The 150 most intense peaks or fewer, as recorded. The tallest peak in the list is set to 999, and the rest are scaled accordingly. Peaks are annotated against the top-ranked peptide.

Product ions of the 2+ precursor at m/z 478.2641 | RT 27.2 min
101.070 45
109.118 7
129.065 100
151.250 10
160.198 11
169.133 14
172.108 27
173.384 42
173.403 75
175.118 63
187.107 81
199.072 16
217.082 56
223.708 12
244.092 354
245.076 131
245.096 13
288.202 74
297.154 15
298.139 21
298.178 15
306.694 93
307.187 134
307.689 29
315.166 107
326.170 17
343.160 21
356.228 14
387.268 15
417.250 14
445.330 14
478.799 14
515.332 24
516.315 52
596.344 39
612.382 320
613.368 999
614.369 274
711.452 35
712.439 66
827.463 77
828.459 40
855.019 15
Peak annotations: 613.368 -> y5, 244.092 -> b3, 614.369 -> y5 isotope, 307.187 -> y5++, 315.166 -> a4, 129.065 -> b2, 827.463 -> y7, 288.202 -> y2, 712.439 -> y6, 175.118 -> y1, 516.315 -> y4, 101.070 -> a2, 828.459 -> y7 isotope, 596.344 -> y5-NH3, 307.689 -> y5++ isotope, 343.160 -> b4, 326.170 -> int(PVE), 298.178 -> y5-H2O++, 417.250 -> y3, 245.096 -> b3 isotope
Peptide call: GADVPVELR [confident, 99%]
Modified residues: none | Matched intensity: 70% | Cleavages seen: 7 of 8 | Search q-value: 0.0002 | Species: Ferrimicrobium acidiphilum

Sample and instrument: Sample species: Ferrimicrobium acidiphilum DSM 19497. The sample: run type: fraction series; strain: DSM 19497; material: cells; fraction: basic reverse phase fraction 04. The digestion used trypsin. Acquisition: HCD on Orbitrap Fusion.